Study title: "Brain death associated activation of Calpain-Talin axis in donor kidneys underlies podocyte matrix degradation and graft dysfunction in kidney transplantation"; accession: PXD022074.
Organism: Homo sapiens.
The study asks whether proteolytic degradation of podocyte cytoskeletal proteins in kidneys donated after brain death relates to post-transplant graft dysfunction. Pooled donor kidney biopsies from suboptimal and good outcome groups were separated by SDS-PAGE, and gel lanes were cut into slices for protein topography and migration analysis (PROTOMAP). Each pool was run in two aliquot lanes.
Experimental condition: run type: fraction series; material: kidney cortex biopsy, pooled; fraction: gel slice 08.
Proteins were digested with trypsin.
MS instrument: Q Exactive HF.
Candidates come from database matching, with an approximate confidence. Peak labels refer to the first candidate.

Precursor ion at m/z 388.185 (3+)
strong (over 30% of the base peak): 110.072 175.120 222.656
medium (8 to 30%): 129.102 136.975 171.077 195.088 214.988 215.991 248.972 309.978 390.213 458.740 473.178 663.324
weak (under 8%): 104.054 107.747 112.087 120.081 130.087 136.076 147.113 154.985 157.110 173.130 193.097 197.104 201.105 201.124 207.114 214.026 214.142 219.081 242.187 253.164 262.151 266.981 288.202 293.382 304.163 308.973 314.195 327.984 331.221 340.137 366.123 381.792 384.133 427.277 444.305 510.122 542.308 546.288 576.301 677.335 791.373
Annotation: 175.120 y1+, 331.221 y2+, 444.305 y3+, 222.656 y3++, 390.213 y6++, 458.740 y7++, 384.133 b3+, 157.110 y1-H2O+, 314.195 y2-NH3+, 427.277 y3-NH3+, 214.142 y3-NH3++, 542.308 y4-NH3+, 366.123 b3-H2O+, 219.081 a2+, 195.088 internal HG, 473.178 internal HGYD, 104.054 immonium M, 110.072 immonium H, 112.087 immonium R-NH3, 136.076 immonium Y
Sequence: DMHGYDIRR
P(correct): 0.98
Runners-up: nothing close
Calculated monoisotopic mass: 1161.5349 Da
Matched intensity: 55%
Bond coverage: 5 of 8
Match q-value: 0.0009